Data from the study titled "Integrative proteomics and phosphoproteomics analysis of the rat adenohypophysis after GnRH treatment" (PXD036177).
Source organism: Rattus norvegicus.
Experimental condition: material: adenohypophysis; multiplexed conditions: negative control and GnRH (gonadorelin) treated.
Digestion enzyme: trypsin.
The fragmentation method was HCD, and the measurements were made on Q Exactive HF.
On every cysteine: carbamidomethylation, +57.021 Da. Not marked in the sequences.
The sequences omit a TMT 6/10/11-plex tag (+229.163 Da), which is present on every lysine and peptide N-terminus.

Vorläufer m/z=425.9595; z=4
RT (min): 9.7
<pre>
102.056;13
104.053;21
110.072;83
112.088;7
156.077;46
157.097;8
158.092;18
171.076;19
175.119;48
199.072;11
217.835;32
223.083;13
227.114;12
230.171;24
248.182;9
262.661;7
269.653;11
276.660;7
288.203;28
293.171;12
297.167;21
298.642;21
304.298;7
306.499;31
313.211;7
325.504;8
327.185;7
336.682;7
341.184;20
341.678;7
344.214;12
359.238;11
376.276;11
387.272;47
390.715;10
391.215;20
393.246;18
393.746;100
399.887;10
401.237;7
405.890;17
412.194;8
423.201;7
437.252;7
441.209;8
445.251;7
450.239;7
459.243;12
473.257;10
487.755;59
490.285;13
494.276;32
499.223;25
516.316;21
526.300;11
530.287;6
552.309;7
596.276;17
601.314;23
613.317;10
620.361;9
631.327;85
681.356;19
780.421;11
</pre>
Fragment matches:
- immonium H, 110.072
- b7(2+), 487.755
- y1, 156.077
- b6(3+), 306.499
- y5, 499.223
- cleaved tag, 230.171
- immonium M, 104.053
- y6(2+), 298.642
- b4(2+), 341.184
- b4, 681.356
- y6, 596.276
- immonium E, 102.056
- y2, 227.114
- b6(2+), 459.243
- b5, 780.421
- b5(2+), 390.715
- b7(3+), 325.504
- internal PSANA, 441.209
- y4, 412.194
- b3(2+), 276.660
- b3, 552.309
- internal EVHG, 423.201
- b6-H2O(2+), 450.239
Peptide call: GQHEVHGMPSANAH (prob. 99%)
PTMs: only the fixed ones | Monoisotopic mass: 1699.8052 Da | Mass error: +2.2 ppm | Intensity explained: 38% | Bonds covered: 10 of 13 | Neutral mass: 1699.809 Da | Peptide ends: one end was not made by the enzyme | Stretches of unproven order: G1-H3, A11-N12